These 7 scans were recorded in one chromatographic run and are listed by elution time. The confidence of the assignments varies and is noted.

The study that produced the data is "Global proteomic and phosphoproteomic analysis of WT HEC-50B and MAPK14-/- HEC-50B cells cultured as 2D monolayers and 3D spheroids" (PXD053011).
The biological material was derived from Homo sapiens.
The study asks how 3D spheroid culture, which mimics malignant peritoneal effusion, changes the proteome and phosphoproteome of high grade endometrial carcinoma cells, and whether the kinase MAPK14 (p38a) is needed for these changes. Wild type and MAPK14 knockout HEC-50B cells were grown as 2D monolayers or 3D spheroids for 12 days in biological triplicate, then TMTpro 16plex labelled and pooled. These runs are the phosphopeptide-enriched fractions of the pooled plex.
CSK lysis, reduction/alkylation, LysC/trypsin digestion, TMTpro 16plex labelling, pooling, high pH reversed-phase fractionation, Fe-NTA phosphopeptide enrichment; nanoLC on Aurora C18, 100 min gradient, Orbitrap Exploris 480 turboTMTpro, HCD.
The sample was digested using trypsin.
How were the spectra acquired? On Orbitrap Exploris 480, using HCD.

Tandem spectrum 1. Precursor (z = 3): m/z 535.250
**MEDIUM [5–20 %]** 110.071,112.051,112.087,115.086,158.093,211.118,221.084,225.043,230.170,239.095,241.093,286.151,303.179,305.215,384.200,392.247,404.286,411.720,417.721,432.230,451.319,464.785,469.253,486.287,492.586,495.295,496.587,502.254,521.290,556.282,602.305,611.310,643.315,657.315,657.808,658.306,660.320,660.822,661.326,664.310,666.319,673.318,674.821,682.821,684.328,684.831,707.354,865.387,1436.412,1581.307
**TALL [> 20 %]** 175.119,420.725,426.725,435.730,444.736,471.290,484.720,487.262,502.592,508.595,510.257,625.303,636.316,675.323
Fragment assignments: 175.119 y1, 303.179 y2, 487.262 y4, 484.720 y8(2+), 392.247 b1, 521.290 b2, 636.316 b3, 707.354 b4, 432.230 b5(2+), 158.093 y1-17, 286.151 y2-17, 469.253 y4-18, 556.282 y5-98, 643.315 y6-98, 435.730 y8-98(2+), 510.257 b7-98(2+), 602.305 b9-98(2+), 502.592 precursor-98(3+), 112.087 immonium R-17, 305.215 intact tag
Peptide: [+304.2071]-SEDARSS[+79.9663]PSQR (very likely, 95%)
Monoisotopic mass: 1602.7324 Da
Residues whose order the peaks leave open: S6-S7, P8-S9

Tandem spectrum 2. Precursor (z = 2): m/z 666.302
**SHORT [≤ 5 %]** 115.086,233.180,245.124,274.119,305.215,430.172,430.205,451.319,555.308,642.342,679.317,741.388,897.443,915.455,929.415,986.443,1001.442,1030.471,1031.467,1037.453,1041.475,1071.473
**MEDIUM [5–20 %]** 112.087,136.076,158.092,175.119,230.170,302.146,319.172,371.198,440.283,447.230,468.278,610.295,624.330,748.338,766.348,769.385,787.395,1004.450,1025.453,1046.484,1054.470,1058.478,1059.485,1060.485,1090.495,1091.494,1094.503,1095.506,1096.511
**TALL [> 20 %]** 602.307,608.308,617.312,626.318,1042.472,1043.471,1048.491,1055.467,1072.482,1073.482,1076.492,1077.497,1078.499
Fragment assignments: 175.119 y1, 319.172 y3, 447.230 y4, 610.295 y5, 468.278 b1, 555.308 b2, 158.092 y1-17, 245.124 y2-17, 302.146 y3-17, 430.205 y4-17, 679.317 y6-98, 766.348 y7-98, 624.330 b3-98, 787.395 b4-98, 915.455 b5-98, 440.283 a1, 617.312 precursor-98(2+), 112.087 immonium R-17, 136.076 immonium Y, 305.215 intact tag
Peptide: [+304.2071]-YSS[+79.9663]YQGSR (near certain, 99%)
Monoisotopic mass: 1330.5879 Da
Residues whose order the peaks leave open: G6-S7

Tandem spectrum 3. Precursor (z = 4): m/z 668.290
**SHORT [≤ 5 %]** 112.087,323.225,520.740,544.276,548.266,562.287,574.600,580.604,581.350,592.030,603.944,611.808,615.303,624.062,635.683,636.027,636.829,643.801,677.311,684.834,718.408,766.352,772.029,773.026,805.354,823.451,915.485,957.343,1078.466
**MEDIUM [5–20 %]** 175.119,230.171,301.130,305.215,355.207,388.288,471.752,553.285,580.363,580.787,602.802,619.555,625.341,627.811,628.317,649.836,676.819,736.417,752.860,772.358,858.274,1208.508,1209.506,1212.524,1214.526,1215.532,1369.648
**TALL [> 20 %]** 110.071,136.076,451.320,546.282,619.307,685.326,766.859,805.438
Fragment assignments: 451.320 y1, 580.363 y2, 546.282 b6(2+), 627.811 b7(2+), 1369.648 b8, 685.326 b8(2+), 766.859 b9(2+), 736.417 y4-98, 520.740 y6-98(2+), 581.350 b2-17, 355.207 b3-17(2+), 676.819 b8-17(2+), 643.801 precursor-98(4+), 301.130 int YH, 110.071 immonium H, 112.087 immonium R-17, 136.076 immonium Y, 305.215 intact tag, 628.317 b7(2+) 13C
Peptide: [+304.2071]-RHQYSDYDYHS[+79.9663]SS[+79.9663]EK[+304.2071] (toss-up, 50%); or [+304.2071]-RHQYSDYDYHS[+79.9663]S[+79.9663]SEK[+304.2071] (long shot, 35%); or none of these (long shot, 15%)

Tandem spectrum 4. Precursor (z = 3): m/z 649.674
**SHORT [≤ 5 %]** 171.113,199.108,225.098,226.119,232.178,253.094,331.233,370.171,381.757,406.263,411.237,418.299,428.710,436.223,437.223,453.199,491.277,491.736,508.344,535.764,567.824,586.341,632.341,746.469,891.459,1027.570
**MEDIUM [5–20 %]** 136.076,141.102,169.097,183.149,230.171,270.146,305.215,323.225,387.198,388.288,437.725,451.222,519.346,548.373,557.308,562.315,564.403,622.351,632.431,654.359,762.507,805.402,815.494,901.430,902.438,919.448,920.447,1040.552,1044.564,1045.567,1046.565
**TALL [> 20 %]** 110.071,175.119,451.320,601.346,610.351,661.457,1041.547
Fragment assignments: 451.320 y1, 564.403 y2, 661.457 y3, 331.233 y3(2+), 762.507 y4, 381.757 y4(2+), 491.277 b2, 562.315 b3, 805.402 b6-98, 919.448 b7-98, 270.146 int PAT, 370.171 int SNPA, 305.215 intact tag, 920.447 b7-98 13C
Peptide: [+304.2071]-GEASS[+79.9663]SNPATPIK[+304.2071] (toss-up, 40%); or [+304.2071]-GEAS[+79.9663]SSNPATPIK[+304.2071] (long shot, 30%); or [+304.2071]-GEASSS[+79.9663]NPATPIK[+304.2071] (long shot, 25%)

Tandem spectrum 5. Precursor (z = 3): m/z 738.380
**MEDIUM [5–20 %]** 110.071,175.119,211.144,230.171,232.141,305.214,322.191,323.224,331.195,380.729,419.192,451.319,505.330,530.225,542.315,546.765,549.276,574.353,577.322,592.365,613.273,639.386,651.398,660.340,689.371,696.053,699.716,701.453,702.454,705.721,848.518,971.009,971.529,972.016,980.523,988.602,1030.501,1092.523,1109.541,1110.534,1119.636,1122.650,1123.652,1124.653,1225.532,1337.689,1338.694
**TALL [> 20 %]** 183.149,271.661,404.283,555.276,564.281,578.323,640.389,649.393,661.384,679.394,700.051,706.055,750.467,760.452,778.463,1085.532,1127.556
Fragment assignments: 175.119 y1, 232.141 y2, 542.315 y5, 271.661 y5(2+), 1225.532 y12, 613.273 y12(2+), 404.283 b1, 505.330 b2, 592.365 b3, 679.394 b4, 778.463 b5, 988.602 b7, 1030.501 y11-98, 1127.556 y12-98, 564.281 y12-98(2+), 1337.689 y14-98, 574.353 b3-18, 661.384 b4-18, 760.452 b5-18, 651.398 a4, 750.467 a5, 705.721 precursor-98(3+), 183.149 int PL-28, 211.144 int PL, 305.214 intact tag, 706.055 precursor-98(3+) 13C, 1338.694 y14-98 13C
Peptide: [+304.2071]-VTSSVPLPSGSTSS[+79.9663]PGRGR (very likely, 85%); or [+304.2071]-VTSSVPLPSGSTS[+79.9663]SPGRGR (long shot, 5%)
Monoisotopic mass: 2212.1174 Da
Residues whose order the peaks leave open: P6-L7, P8-S14, P15-R17

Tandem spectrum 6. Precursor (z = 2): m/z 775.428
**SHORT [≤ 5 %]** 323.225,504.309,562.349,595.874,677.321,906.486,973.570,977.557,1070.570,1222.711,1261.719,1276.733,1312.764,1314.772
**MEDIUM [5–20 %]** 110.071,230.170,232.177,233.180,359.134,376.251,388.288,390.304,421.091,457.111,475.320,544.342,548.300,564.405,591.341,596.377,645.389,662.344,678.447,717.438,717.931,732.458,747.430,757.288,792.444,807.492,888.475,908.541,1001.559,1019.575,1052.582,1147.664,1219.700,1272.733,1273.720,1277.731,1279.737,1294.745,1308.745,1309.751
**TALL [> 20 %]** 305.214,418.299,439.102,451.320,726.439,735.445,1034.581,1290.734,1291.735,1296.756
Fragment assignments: 451.320 y1, 564.405 y2, 678.447 y3, 807.492 y4, 908.541 y5, 418.299 b1, 475.320 b2, 977.557 y6-98, 1034.581 y7-98, 544.342 b3-98, 645.389 b4-98, 888.475 b6-98, 1001.559 b7-98, 390.304 a1, 726.439 precursor-98(2+), 305.214 intact tag
Peptide: [+304.2071]-IGS[+79.9663]TENLK[+304.2071] (very likely, 90%); or [+304.2071]-IGST[+79.9663]ENLK[+304.2071] (long shot, 10%)
Monoisotopic mass: 1548.8410 Da
Residues whose order the peaks leave open: none

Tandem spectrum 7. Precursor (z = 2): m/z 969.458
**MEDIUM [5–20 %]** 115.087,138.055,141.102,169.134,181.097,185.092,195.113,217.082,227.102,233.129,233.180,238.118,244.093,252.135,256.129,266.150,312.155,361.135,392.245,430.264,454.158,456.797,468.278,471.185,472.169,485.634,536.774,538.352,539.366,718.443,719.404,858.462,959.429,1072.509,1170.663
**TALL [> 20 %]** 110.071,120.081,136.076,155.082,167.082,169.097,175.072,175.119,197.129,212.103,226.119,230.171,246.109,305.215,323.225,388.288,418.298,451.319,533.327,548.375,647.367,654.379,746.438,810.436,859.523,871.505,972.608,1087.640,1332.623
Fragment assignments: 418.298 b1, 533.327 b2, 647.367 b3, 746.438 b4, 859.523 b5, 972.608 b6, 1087.640 b7, 175.072 y2-98, 246.109 y3-98, 361.135 y4-98, 1170.663 b8-18, 718.443 a4, 136.076 immonium Y, 305.215 intact tag
Peptide: [+304.2071]-LDNVLLDTYQDAS[+79.9663]S (toss-up, 55%); or [+304.2071]-LDNVLLDTYQDASS[+79.9663] (long shot, 25%); or [+304.2071]-LDNVLLDT[+79.9663]YQDASS (long shot, 15%)